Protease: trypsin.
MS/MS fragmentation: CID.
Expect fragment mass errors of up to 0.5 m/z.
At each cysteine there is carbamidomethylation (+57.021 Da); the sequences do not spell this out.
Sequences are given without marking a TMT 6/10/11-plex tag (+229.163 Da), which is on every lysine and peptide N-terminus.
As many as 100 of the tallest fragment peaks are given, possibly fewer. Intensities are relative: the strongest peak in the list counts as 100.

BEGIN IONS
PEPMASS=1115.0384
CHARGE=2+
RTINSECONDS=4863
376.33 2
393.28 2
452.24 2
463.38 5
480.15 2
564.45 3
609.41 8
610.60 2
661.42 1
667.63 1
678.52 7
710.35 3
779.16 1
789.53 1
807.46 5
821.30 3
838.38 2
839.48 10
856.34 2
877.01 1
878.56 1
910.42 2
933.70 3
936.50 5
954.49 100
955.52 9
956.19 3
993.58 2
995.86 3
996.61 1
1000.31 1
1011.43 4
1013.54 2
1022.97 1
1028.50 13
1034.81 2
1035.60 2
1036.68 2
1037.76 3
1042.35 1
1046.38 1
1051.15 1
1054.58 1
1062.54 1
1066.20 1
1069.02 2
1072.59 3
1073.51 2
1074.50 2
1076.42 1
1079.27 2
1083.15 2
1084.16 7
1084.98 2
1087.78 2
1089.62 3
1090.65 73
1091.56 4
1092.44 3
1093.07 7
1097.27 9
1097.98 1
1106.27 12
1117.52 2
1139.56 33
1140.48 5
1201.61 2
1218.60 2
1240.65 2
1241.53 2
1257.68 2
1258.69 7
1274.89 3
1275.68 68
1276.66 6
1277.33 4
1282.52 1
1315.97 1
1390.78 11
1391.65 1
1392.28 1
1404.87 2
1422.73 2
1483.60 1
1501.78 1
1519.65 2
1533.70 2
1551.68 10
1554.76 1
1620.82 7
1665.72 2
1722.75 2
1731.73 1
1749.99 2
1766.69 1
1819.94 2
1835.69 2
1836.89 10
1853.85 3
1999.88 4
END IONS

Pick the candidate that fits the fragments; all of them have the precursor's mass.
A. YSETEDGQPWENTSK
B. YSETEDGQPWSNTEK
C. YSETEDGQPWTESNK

A - YSETEDGQPWENTSK. The matched b and y ions number 27 for A, 21 for B and 21 for C.

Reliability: near certain
Annotation:
  463.38 y2
  564.45 y3
  678.52 y4
  807.46 y5
  1090.65 y7
  1275.68 y9
  1390.78 y10
  1620.82 y12
  1836.89 y14
  393.28 b1
  609.41 b3
  710.35 b4
  839.48 b5
  954.49 b6
  1011.43 b7
  1139.56 b8
  1422.73 b10
  1551.68 b11
  1853.85 b14
  1072.59 y7-18
  1201.61 y8-17
  1257.68 y9-18
  1258.69 y9-17
  821.30 b5-18
  936.50 b6-18
  1106.27 precursor-18(2+)
  610.60 b3 13C
  955.52 b6 13C
  1073.51 y7-18 13C
  1091.56 y7 13C
  1140.48 b8 13C
  1276.66 y9 13C
  1391.65 y10 13C